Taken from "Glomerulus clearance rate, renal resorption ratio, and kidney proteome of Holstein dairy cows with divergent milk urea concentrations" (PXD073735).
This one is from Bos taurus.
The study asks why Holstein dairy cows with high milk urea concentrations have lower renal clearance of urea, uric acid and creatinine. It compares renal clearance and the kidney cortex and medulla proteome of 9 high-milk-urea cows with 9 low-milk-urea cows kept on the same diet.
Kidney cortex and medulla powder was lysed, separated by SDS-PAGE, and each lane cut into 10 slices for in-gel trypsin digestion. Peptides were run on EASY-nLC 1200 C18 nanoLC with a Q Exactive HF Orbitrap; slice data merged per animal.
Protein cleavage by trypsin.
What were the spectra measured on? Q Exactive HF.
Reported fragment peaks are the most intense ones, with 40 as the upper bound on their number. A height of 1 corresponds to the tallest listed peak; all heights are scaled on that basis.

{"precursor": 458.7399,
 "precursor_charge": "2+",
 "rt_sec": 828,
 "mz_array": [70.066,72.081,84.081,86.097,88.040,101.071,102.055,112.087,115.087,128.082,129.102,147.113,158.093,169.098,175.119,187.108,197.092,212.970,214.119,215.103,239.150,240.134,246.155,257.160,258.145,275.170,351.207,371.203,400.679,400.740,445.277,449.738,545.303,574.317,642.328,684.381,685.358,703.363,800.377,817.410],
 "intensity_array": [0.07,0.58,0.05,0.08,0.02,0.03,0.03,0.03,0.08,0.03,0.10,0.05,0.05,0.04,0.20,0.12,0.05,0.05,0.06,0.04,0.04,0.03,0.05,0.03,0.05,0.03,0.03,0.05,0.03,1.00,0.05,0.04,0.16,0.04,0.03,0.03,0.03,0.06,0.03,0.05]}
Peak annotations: 72.081 (Imm-V), 84.081 (Imm-K-NH3), 86.097 (Imm-L/I), 101.071 (Imm-Q), 102.055 (Imm-E), 129.102 (y(1)-H2O), 147.113 (y(1)), 197.092 (b(2)-NH3), 214.119 (b(2)), 257.160 (y(2)-H2O), 258.145 (y(2)-NH3), 275.170 (y(2)), 445.277 (y(4)), 449.738 (p-H2O++), 574.317 (y(5)), 685.358 (y(6)-H2O), 703.363 (y(6)), 800.377 (y(7)-NH3), 817.410 (y(7))
Candidates:
1. VNEEGIQK | 0.99
Modifications: none; Molecular formula: C38H65N11O15; Calculated mass: 915.4662 Da; Intensity explained: 40%; Bonds covered: 6 of 7; Protein: Dihydroxyacetone phosphate acyltransferase (GNPAT, A4IF87); Neutral mass: 915.465 Da; Order not shown by the fragments: G5-I6